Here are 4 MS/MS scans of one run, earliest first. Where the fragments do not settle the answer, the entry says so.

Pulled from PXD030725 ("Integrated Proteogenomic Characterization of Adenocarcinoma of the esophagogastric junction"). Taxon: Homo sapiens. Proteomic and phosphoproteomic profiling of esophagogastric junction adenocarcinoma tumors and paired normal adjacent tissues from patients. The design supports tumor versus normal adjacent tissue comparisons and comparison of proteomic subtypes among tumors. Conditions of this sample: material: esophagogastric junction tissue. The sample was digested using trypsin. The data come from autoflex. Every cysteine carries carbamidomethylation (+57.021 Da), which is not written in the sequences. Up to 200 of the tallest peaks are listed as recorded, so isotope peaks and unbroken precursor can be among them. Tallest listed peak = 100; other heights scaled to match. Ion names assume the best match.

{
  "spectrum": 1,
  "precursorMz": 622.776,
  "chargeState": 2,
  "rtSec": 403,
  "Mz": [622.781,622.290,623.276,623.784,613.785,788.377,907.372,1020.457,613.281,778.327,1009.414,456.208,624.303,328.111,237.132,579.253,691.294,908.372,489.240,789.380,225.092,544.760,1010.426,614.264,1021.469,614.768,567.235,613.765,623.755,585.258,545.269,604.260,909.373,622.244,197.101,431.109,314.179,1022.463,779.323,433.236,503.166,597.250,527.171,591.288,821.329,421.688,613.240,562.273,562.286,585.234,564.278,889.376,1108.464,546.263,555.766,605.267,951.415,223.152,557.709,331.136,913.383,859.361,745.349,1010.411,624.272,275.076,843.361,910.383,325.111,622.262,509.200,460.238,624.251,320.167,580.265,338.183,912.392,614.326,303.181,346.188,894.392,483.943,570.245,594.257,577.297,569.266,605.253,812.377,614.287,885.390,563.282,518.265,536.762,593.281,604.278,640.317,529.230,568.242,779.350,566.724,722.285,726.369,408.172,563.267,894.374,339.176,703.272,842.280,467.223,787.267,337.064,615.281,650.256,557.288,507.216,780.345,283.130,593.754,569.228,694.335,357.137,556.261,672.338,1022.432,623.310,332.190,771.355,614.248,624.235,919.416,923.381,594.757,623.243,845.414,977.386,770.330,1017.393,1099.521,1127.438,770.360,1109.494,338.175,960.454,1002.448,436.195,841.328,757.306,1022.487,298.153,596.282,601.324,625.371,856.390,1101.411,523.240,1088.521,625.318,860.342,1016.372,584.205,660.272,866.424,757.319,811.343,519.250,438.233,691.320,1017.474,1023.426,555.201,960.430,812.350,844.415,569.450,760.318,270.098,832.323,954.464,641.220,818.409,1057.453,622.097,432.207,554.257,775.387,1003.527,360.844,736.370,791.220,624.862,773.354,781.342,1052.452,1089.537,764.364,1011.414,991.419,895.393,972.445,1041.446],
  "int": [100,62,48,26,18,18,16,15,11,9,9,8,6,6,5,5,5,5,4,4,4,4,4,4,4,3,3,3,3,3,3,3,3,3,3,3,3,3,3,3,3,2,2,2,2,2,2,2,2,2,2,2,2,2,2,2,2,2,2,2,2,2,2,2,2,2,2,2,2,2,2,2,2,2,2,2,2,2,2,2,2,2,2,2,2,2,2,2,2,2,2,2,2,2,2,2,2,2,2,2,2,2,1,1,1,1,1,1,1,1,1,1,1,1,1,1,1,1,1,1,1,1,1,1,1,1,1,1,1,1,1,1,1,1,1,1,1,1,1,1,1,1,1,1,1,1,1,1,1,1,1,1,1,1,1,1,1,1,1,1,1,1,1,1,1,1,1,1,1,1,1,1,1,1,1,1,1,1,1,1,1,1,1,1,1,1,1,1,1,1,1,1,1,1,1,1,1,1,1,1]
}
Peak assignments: 907.372 -> y9 | 1020.457 -> y10 | 778.327 -> y8 | 579.253 -> y11^2 | 691.294 -> y7 | 908.372 -> y9 isotope | 489.240 -> y5 | 614.264 -> prec-NH3^2 | 614.768 -> prec-NH3^2 isotope | 613.765 -> prec-H2O^2 | 604.260 -> y6 | 909.373 -> y9 2nd isotope | 197.101 -> a2 | 779.323 -> y8 isotope | 889.376 -> y9-H2O | 605.267 -> y6 isotope | 910.383 -> y9 3rd isotope | 320.167 -> b3-H2O | 338.183 -> b3 | 303.181 -> y3 | 570.245 -> y11-H2O^2 | 467.223 -> b4 | 507.216 -> b10^2 | 1002.448 -> y10-H2O | 760.318 -> y8-H2O | 554.257 -> b5
Ranking:
#1 SHLESSDGEAGR, probability 99%
Chemical formula: C48H77N17O22
Species: Homo sapiens

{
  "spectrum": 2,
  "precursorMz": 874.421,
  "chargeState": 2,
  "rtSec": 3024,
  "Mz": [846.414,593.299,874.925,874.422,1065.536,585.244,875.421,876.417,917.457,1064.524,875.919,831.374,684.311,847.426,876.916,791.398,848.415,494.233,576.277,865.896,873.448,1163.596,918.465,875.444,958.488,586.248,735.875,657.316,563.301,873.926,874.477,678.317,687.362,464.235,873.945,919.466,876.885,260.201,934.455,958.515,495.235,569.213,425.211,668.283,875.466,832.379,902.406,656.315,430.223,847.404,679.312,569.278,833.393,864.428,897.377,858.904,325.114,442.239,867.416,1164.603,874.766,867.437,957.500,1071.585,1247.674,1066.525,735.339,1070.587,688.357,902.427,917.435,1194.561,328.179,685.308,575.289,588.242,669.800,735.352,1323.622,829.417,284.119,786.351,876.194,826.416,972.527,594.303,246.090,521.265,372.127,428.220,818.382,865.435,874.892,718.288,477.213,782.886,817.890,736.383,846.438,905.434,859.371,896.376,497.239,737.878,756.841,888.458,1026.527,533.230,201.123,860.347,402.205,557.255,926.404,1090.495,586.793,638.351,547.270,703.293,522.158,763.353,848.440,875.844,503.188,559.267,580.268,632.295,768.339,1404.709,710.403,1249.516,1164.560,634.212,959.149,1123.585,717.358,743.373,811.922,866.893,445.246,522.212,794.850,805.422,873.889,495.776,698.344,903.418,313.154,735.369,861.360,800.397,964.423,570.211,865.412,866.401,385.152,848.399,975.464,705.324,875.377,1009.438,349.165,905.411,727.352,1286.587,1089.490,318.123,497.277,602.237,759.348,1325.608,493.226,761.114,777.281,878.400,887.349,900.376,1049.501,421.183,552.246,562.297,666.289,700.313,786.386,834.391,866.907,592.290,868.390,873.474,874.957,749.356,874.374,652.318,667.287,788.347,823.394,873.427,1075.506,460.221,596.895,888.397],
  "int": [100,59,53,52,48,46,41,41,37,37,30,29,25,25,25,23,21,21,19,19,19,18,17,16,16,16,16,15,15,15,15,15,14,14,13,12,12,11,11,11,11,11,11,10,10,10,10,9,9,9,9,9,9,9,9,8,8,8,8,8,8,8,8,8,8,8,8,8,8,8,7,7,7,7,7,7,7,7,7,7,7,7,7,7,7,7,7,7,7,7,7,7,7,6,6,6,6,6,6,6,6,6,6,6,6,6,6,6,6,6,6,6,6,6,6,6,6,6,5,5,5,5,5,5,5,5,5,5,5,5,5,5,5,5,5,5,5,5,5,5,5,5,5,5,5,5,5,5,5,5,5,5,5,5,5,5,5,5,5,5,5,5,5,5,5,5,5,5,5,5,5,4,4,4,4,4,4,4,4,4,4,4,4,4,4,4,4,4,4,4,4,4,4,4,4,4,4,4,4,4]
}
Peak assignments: 846.414 -> y8 | 874.422 -> prec^2 | 1065.536 -> y10 isotope | 585.244 -> b5 | 917.457 -> y9 | 1064.524 -> y10 | 831.374 -> b7 | 684.311 -> b6 | 865.896 -> prec-NH3^2 | 1163.596 -> y11 | 918.465 -> y9 isotope | 586.248 -> b5 isotope | 563.301 -> y5 | 464.235 -> y4 | 919.466 -> y9 2nd isotope | 425.211 -> b4 | 832.379 -> b7 isotope | 656.315 -> a6 | 867.416 -> prec-NH3^2 3rd isotope | 1164.603 -> y11 isotope | 902.427 -> b8 | 685.308 -> b6 isotope | 1323.622 -> y12 | 865.412 -> prec-H2O^2 | 866.401 -> prec-NH3^2 isotope | 866.907 -> prec-NH3^2 2nd isotope | 749.356 -> y7
Ranking:
#1 (+26.02)-LGNNCVFAPADVTSEK, probability 85%
#2 other, probability 15%
Species: Homo sapiens

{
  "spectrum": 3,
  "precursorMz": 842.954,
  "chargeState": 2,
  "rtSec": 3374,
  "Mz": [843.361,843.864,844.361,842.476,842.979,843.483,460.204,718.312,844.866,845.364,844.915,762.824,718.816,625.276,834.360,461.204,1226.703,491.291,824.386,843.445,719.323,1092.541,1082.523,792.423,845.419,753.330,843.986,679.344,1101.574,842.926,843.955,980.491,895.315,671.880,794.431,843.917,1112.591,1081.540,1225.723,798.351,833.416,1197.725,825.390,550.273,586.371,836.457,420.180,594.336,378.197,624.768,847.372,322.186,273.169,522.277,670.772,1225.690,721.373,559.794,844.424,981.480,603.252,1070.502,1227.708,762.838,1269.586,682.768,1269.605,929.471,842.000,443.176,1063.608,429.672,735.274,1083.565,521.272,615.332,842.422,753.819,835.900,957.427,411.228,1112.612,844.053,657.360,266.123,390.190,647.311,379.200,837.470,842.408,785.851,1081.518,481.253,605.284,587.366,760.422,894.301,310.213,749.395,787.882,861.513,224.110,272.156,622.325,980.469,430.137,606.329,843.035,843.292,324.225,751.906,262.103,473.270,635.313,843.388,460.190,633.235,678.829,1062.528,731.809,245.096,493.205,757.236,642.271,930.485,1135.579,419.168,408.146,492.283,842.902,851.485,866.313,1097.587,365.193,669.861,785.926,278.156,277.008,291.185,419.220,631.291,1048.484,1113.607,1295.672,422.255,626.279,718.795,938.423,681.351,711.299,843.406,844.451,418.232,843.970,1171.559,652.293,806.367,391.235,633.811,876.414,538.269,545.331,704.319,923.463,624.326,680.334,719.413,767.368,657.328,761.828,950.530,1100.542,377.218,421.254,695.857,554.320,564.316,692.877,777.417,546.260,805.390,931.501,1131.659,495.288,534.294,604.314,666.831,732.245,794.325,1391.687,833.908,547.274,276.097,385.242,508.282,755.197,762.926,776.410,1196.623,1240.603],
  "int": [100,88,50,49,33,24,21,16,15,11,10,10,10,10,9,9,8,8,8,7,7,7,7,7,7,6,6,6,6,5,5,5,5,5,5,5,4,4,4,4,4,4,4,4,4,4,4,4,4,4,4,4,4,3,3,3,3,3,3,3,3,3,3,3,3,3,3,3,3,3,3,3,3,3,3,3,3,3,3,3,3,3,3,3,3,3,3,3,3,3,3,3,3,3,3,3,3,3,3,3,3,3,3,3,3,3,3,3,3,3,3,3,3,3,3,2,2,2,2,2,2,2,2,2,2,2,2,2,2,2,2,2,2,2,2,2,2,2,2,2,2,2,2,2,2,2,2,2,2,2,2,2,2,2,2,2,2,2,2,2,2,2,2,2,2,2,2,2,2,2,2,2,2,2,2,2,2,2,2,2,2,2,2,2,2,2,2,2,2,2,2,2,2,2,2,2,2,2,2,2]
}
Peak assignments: 460.204 -> y4 | 461.204 -> y4 isotope | 491.291 -> b4 | 824.386 -> y7 | 825.390 -> y7 isotope | 586.371 -> b5-H2O | 1225.690 -> b11 | 443.176 -> y4-NH3 | 1081.518 -> y10 | 861.513 -> b8 | 980.469 -> y9 | 262.103 -> y2 | 473.270 -> b4-H2O | 1295.672 -> y12 | 806.367 -> y7-H2O | 923.463 -> y8 | 695.857 -> y13-H2O^2 | 1391.687 -> y13-NH3
Ranking:
#1 IYITLTGVHQVPTEN, probability 50%
#2 other, probability 50%

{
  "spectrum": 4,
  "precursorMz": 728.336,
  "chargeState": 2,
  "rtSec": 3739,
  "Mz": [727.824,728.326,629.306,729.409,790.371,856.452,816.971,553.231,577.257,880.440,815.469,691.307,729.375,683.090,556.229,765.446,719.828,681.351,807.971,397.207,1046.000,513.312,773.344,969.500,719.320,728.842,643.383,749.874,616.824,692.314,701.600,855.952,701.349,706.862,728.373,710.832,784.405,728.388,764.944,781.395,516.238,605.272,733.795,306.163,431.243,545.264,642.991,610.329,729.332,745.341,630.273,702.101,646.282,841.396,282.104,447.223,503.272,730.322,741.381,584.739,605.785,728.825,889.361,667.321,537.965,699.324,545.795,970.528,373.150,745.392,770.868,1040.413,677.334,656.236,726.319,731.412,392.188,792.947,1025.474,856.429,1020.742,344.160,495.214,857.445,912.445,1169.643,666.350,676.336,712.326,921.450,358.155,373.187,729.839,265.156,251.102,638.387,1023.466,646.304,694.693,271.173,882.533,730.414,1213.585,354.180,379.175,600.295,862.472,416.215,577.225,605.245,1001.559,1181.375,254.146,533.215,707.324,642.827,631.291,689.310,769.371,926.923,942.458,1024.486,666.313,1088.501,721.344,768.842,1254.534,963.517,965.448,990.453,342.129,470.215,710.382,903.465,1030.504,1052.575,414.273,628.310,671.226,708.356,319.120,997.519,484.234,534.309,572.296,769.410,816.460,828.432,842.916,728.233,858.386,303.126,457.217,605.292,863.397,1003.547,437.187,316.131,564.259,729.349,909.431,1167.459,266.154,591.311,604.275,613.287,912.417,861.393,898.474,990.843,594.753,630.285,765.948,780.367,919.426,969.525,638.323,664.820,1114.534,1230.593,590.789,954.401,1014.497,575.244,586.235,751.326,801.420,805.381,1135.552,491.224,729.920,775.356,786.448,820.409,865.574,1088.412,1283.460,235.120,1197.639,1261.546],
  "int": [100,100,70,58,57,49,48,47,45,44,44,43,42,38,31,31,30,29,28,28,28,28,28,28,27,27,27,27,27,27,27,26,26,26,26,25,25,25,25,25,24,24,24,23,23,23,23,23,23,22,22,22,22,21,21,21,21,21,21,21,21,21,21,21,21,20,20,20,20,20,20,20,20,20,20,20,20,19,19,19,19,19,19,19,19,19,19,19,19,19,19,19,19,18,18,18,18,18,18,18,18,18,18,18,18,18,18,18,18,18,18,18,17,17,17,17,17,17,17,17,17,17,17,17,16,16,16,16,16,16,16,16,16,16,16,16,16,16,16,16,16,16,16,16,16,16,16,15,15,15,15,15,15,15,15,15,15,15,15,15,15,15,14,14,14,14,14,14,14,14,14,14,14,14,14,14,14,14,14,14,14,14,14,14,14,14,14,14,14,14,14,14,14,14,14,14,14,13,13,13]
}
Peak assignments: 790.371 -> b7 | 553.231 -> y6 | 577.257 -> b5 | 691.307 -> b6 | 719.828 -> prec-NH3^2 | 773.344 -> b7-NH3 | 692.314 -> b6 isotope | 392.188 -> b3 | 251.102 -> y2 | 666.313 -> y7 | 903.465 -> b8 | 1030.504 -> b10-NH3
Ranking:
#1 DLYANNVLSGGTTM, probability 70%
#2 other, probability 30%